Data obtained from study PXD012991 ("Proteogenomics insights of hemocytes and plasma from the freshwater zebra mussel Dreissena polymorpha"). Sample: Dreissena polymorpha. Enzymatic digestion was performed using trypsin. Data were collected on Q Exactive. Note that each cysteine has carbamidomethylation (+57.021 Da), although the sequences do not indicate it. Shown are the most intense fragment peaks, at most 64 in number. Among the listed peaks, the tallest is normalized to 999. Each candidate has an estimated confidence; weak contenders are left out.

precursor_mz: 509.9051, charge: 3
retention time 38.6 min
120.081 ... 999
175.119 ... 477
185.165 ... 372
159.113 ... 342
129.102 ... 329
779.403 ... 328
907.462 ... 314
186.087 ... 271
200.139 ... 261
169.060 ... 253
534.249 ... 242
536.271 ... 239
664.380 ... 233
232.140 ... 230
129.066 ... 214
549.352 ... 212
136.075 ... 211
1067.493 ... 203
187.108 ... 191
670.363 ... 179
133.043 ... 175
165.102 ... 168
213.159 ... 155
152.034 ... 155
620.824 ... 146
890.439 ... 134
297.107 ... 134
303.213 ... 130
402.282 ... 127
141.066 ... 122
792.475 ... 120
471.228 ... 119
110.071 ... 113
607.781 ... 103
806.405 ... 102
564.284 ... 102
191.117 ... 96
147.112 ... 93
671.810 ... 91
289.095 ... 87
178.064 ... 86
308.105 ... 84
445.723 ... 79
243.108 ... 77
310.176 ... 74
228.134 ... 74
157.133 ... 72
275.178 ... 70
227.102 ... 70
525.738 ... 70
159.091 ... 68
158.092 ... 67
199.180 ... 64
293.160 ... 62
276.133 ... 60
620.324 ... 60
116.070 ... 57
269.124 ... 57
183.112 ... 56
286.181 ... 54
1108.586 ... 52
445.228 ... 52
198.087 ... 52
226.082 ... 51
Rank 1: GQGAFCQDDFVKR
Probability: 99%
Chemical formula: C65H98N20O21S
Calculated monoisotopic mass: 1526.6936 Da
Precursor error: -0.1 ppm
Intensity explained: 51%
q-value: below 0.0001
Protein's organism: Dreissena polymorpha
Neutral mass: 1526.693 Da
Order taken from the database: G1-Q2
Ions assigned: imm(F) (120.081); int GA (129.066); imm(C(cam)) (133.043); a2 (158.092); b2-17 (169.060); y1 (175.119); b2 (186.087); b3-17 (226.082); b3 (243.108); y4(2+) (275.178); int GAF (276.133); int CQ (289.095); y2 (303.213); int FC (308.105); y3 (402.282); y7-18(2+) (445.228); y7-17(2+) (445.723); y8-17(2+) (525.738); y8(2+) (534.249); y4 (549.352); y9(2+) (607.781); y5 (664.380); y11(2+) (671.810); y6 (779.403); y7-17 (890.439); y7 (907.462); y8 (1067.493)